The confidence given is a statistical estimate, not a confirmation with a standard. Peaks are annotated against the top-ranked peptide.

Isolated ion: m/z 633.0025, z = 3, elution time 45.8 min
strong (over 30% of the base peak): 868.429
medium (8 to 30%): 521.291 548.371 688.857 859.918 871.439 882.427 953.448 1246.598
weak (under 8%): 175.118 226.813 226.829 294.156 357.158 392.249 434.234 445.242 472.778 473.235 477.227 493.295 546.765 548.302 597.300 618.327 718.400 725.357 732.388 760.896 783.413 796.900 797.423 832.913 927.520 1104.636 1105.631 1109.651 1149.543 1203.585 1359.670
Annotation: 175.12 y1; 434.23 y4; 597.30 y5; 725.36 y6; 953.45 y8; 477.23 y8^2; 688.86 y12^2; 392.25 b1; 521.29 b2; 472.78 b6^2; 732.39 b10^2; 760.90 b11^2; 546.77 y9-NH3^2; 1149.54 y10-NH3; 1246.60 y11-NH3; 1359.67 y12-NH3; 927.52 b6-NH3; 493.30 a2; 357.16 internal PMQ
Suggested sequence: (tmtpro)-SELPGRPMQYGTTR [99%]
PTMs: a TMTpro tag on the N-terminus
Mass error: +0.4 ppm
Intensity explained: 34%
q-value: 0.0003
From protein: SMC-Scp complex subunit ScpB (Bd1977, Q6MLN0)
Species: Bdellovibrio bacteriovorus
Observed mass: 1895.986 Da
Residues whose order the peaks leave open: L3-R6, P7-M8

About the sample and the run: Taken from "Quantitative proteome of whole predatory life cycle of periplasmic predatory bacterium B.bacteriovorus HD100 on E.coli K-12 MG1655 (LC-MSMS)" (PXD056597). Species: Bdellovibrio bacteriovorus HD100. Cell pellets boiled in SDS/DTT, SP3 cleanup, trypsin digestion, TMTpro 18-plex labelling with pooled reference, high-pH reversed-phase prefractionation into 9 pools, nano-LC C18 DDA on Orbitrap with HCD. Experimental condition: strain: HD100 and K-12 MG1655; material: cell pellet; genotype: wild type; medium: Ca/HEPES buffer. The proteins underwent trypsin digestion. Mass spectrometer: Orbitrap Fusion Lumos.